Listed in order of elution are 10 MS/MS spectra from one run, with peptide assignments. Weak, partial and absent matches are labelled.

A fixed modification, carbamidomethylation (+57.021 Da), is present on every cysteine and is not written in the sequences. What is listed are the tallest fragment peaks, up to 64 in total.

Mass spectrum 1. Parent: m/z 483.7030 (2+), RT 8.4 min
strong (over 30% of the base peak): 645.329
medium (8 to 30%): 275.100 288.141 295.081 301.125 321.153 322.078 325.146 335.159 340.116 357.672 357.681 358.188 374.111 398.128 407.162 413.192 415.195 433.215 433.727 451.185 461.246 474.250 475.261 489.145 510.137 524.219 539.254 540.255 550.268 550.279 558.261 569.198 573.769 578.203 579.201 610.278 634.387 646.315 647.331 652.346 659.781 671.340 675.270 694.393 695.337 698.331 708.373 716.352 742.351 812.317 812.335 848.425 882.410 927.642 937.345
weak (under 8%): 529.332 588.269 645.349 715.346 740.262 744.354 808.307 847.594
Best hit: GPS(ph)PSASQR
Confidence in the match: very high, 99%
Other possibilities: none
Elemental formula: C35H60N13O17P | Calculated monoisotopic mass: 965.3968 Da | Taxon: Homo sapiens | Precursor neutral mass: 965.391 Da
What each peak is:
| m/z | ion |
|---|---|
| 461.246 | y4 |
| 645.329 | y6 |
| 812.335 | y7 |
| 322.078 | b3 |
| 357.681 | y7-H3PO4++ |
| 321.153 | b4-H3PO4 |

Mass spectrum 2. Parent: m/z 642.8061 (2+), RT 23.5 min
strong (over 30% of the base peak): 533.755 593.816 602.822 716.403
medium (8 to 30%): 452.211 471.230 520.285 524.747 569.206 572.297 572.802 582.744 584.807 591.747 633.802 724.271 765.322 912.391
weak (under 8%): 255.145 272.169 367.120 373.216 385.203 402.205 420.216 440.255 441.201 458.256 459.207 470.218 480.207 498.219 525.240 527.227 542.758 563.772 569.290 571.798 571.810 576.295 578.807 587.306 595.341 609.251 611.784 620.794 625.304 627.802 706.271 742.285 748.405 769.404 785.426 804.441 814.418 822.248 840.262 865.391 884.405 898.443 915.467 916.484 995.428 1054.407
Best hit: ASSRS(ph)PVFTPR
Confidence in the match: very high, 99%
Other possibilities: none
Elemental formula: C52H86N17O19P | Calculated monoisotopic mass: 1283.6024 Da | Taxon: Homo sapiens | Precursor neutral mass: 1283.598 Da
What each peak is:
| m/z | ion |
|---|---|
| 272.169 | y2 |
| 373.216 | y3 |
| 520.285 | y4 |
| 716.403 | y6 |
| 563.772 | y9++ |
| 402.205 | b4 |
| 569.206 | b5 |
| 765.322 | b7 |
| 912.391 | b8 |
| 255.145 | y2-NH3 |
| 785.426 | y7-H3PO4 |
| 865.391 | y7-H2O |
| 471.230 | b5-H3PO4 |
| 814.418 | b8-H3PO4 |
| 915.467 | b9-H3PO4 |
| 995.428 | b9-H2O |
| 498.219 | b9-H2O++ |
| 593.816 | precursor-H3PO4++ |
| 633.802 | precursor-H2O++ |

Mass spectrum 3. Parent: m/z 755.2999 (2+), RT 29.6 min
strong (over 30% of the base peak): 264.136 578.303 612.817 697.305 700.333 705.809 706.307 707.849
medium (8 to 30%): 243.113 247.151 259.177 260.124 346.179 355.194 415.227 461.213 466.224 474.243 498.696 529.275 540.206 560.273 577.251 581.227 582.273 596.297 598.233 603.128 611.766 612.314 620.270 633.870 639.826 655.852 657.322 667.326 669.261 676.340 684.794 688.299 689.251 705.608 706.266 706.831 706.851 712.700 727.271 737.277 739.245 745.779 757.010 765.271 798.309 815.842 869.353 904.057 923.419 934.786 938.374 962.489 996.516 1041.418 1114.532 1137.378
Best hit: TASLTS(ph)AAS(ph)VDGNR
Confidence in the match: high, 85%
Other possibilities: TASLT(ph)SAAS(ph)VDGNR - very low, 15%
Elemental formula: C53H94N18O29P2 | Calculated monoisotopic mass: 1508.5909 Da | Taxon: Homo sapiens | Precursor neutral mass: 1508.585 Da
What each peak is under the best match:
| m/z | ion |
|---|---|
| 346.179 | y3 |
| 461.213 | y4 |
| 560.273 | y5 |
| 727.271 | y6 |
| 798.309 | y7 |
| 869.353 | y8 |
| 1137.378 | y10 |
| 669.261 | y12++ |
| 260.124 | b3 |
| 700.333 | y7-H3PO4 |
| 938.374 | y9-H3PO4 |
| 620.270 | y12-H3PO4++ |
| 355.194 | b4-H2O |
| 706.307 | precursor-H3PO4++ |

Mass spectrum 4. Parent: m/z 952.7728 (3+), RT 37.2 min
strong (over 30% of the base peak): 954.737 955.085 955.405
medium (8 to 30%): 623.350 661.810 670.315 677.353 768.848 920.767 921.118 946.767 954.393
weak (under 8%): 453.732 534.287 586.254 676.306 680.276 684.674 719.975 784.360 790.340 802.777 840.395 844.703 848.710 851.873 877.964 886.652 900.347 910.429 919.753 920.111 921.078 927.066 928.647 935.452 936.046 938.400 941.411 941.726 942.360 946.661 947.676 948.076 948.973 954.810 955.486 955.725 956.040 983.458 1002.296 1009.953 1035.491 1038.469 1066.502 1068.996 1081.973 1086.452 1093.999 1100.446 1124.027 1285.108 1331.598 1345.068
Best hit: VPAEGSEGLPESHSGTPGYLTS(ph)PELHK
Confidence in the match: low, 55%
Other possibilities: none
Precursor neutral mass: 2855.297 Da
What each peak is:
| m/z | ion |
|---|---|
| 623.350 | y5 |
| 790.340 | y6 |
| 1093.999 | y20++ |
| 919.753 | y26+++ |
| 670.315 | b7 |
| 840.395 | b9 |
| 1066.502 | b11 |
| 983.458 | b20++ |
| 920.111 | precursor-H3PO4+++ |
| 946.767 | precursor-H2O+++ |

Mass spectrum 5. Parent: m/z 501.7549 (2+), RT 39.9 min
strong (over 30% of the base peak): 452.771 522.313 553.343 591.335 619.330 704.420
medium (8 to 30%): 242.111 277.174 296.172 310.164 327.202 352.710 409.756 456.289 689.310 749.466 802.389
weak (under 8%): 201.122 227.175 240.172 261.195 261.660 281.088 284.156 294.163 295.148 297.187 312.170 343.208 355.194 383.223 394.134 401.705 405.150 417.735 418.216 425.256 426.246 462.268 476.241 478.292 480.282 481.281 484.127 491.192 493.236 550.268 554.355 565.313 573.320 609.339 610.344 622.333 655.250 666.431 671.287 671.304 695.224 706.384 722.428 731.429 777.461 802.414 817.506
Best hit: SLLS(ph)PLHR
Confidence in the match: very high, 99%
Other possibilities: none
Elemental formula: C41H72N13O14P | Calculated monoisotopic mass: 1001.5059 Da | Taxon: Homo sapiens | Precursor neutral mass: 1001.495 Da
What each peak is:
| m/z | ion |
|---|---|
| 425.256 | y3 |
| 522.313 | y4 |
| 261.660 | y4++ |
| 689.310 | y5 |
| 802.389 | y6 |
| 401.705 | y6++ |
| 201.122 | b2 |
| 295.148 | y2-NH3 |
| 591.335 | y5-H3PO4 |
| 671.304 | y5-H2O |
| 296.172 | y5-H3PO4++ |
| 704.420 | y6-H3PO4 |
| 352.710 | y6-H3PO4++ |
| 817.506 | y7-H3PO4 |
| 383.223 | b4-H3PO4 |
| 480.282 | b5-H3PO4 |
| 452.771 | precursor-H3PO4++ |
| 227.175 | internal-LL |
| 281.088 | internal-LS(ph) |

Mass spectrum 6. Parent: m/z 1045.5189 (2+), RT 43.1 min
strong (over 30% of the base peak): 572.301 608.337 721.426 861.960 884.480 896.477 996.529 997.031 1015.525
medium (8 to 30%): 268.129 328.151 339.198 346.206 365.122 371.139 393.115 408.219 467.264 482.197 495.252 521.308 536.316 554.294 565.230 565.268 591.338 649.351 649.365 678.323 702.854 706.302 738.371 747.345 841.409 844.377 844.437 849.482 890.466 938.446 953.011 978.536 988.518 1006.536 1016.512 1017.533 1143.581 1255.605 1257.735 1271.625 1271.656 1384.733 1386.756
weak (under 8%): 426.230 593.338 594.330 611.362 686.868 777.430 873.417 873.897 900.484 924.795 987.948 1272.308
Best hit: SLS(ph)PQLLQQMPSKPEGAAK
Confidence in the match: moderate, 70%
Other possibilities: S(ph)LSPQLLQQMPSKPEGAAK - very low, 30%
Taxon: Homo sapiens | Precursor neutral mass: 2089.023 Da
What each peak is under the best match:
| m/z | ion |
|---|---|
| 346.206 | y4 |
| 572.301 | y6 |
| 884.480 | y9 |
| 1015.525 | y10 |
| 1143.581 | y11 |
| 1271.656 | y12 |
| 1384.733 | y13 |
| 861.960 | y16++ |
| 554.294 | y6-H2O |
| 896.477 | y17-H3PO4++ |
| 953.011 | y18-H3PO4++ |
| 495.252 | b5-H3PO4 |
| 608.337 | b6-H3PO4 |
| 721.426 | b7-H3PO4 |
| 849.482 | b8-H3PO4 |
| 996.529 | precursor-H3PO4++ |
| 393.115 | internal-S(ph)PQ |
| 997.031 | precursor-H3PO4++ M+1 |

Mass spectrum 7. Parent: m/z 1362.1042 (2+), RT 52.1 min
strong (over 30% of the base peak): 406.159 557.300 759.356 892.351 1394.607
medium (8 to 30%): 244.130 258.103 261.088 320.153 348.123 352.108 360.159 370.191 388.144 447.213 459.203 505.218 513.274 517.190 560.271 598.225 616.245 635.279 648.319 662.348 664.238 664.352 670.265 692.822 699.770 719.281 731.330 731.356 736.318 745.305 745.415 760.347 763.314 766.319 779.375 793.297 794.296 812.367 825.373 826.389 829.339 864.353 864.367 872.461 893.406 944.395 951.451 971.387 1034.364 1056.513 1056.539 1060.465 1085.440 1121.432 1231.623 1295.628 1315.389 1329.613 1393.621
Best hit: FEEVEEEPEVIPGPPSES(ph)PGM(ox)LTK
Confidence in the match: high, 85%
Other possibilities: none
Elemental formula: C116H180N25O46PS | Calculated monoisotopic mass: 2722.1973 Da | Taxon: Homo sapiens | Precursor neutral mass: 2722.194 Da
What each peak is:
| m/z | ion |
|---|---|
| 662.348 | y6 |
| 829.339 | y7 |
| 1393.621 | y13 |
| 406.159 | b3 |
| 505.218 | b4 |
| 763.314 | b6 |
| 892.351 | b7 |
| 1295.628 | y13-H3PO4 |
| 648.319 | y13-H3PO4++ |
| 388.144 | b3-H2O |
| 745.305 | b6-H2O |
| 971.387 | b8-H2O |
| 864.353 | a7 |

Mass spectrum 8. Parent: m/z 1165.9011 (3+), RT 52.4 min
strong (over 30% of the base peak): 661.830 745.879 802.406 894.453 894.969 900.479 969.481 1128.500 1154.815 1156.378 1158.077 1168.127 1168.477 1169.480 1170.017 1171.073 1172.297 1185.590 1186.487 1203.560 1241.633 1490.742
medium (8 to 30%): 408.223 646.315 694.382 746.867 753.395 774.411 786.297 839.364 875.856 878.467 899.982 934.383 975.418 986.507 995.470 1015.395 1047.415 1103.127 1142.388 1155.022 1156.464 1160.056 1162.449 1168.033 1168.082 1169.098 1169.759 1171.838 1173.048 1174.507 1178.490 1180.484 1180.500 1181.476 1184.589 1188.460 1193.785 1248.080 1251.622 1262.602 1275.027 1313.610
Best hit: (pyro)-QTPT(ph)PPTTQLPQQVQPSLPAAPSADQPQQQPR
Confidence in the match: low, 50%
Other possibilities: (pyro)-QT(ph)PTPPTTQLPQQVQPSLPAAPSADQPQQQPR - very low, 25%; (pyro)-QTPTPPT(ph)TQLPQQVQPSLPAAPSADQPQQQPR - very low, 5%; (pyro)-QTPTPPTT(ph)QLPQQVQPSLPAAPSADQPQQQPR - very low, 5%
Taxon: Homo sapiens | Precursor neutral mass: 3494.681 Da
What each peak is under the best match:
| m/z | ion |
|---|---|
| 753.395 | y6 |
| 1251.622 | y11 |
| 661.830 | y12++ |
| 1490.742 | y14 |
| 745.879 | y14++ |
| 802.406 | y15++ |
| 894.453 | y17++ |
| 1184.589 | y22++ |
| 786.297 | b7 |
| 1015.395 | b9 |
| 1128.500 | b10 |

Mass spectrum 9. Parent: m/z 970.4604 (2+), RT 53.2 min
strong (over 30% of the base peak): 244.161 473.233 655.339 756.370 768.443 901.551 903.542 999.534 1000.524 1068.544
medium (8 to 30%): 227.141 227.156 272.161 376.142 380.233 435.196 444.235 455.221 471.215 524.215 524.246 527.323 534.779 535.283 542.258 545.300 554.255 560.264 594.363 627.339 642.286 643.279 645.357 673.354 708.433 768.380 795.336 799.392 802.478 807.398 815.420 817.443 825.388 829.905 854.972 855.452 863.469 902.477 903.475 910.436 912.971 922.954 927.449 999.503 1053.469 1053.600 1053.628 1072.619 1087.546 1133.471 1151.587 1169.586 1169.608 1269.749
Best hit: ALSSGGSITS(ph)PPLS(ph)PALPK
Confidence in the match: very high, 98%
Other possibilities: none
Elemental formula: C79H136N20O32P2 | Calculated monoisotopic mass: 1938.9105 Da | Taxon: Homo sapiens | Precursor neutral mass: 1938.906 Da
What each peak is:
| m/z | ion |
|---|---|
| 244.161 | y2 |
| 902.477 | y8 |
| 999.534 | y9 |
| 272.161 | b3 |
| 473.233 | b6 |
| 560.264 | b7 |
| 673.354 | b8 |
| 227.141 | y2-NH3 |
| 594.363 | y6-H3PO4 |
| 901.551 | y9-H3PO4 |
| 1068.544 | y10-H3PO4 |
| 534.779 | y10-H3PO4++ |
| 1169.586 | y11-H3PO4 |
| 455.221 | b6-H2O |
| 542.258 | b7-H2O |
| 655.339 | b8-H2O |
| 645.357 | a8 |

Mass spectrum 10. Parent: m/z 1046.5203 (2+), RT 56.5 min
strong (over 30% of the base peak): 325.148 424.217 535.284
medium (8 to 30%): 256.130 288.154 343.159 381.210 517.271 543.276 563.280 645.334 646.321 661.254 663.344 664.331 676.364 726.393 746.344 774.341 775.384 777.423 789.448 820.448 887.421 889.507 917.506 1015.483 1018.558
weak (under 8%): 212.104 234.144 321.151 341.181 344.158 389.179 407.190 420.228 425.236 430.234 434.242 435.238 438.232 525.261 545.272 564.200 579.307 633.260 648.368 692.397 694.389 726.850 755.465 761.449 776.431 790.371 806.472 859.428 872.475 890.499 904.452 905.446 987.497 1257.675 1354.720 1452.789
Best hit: (ac)-AAASVTPPGS(ph)LELLQPGFSK
Confidence in the match: very high, 99%
Other possibilities: none
Elemental formula: C91H147N22O32P | Calculated monoisotopic mass: 2091.0289 Da | Taxon: Homo sapiens | Precursor neutral mass: 2091.026 Da
What each peak is:
| m/z | ion |
|---|---|
| 234.144 | y2 |
| 381.210 | y3 |
| 438.232 | y4 |
| 535.284 | y5 |
| 663.344 | y6 |
| 776.431 | y7 |
| 889.507 | y8 |
| 1018.558 | y9 |
| 726.850 | y13++ |
| 775.384 | y14++ |
| 256.130 | b3 |
| 343.159 | b4 |
| 543.276 | b6 |
| 420.228 | y4-H2O |
| 517.271 | y5-H2O |
| 645.334 | y6-H2O |
| 646.321 | y6-NH3 |
| 872.475 | y8-NH3 |
| 1257.675 | y12-H3PO4 |
| 1354.720 | y13-H3PO4 |
| 726.393 | y14-H3PO4++ |
| 325.148 | b4-H2O |
| 424.217 | b5-H2O |
| 525.261 | b6-H2O |
| 288.154 | internal-SVT |
| 389.179 | internal-PGFS |
| 564.200 | internal-PGS(ph)LE |
| 661.254 | internal-PPGS(ph)LE |

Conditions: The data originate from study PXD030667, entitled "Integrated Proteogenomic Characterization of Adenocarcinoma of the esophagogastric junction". The biological source of the sample is Homo sapiens. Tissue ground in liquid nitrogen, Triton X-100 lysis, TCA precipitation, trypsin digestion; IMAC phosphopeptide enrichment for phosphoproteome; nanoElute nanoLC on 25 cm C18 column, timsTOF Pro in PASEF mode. The digesting enzyme was trypsin.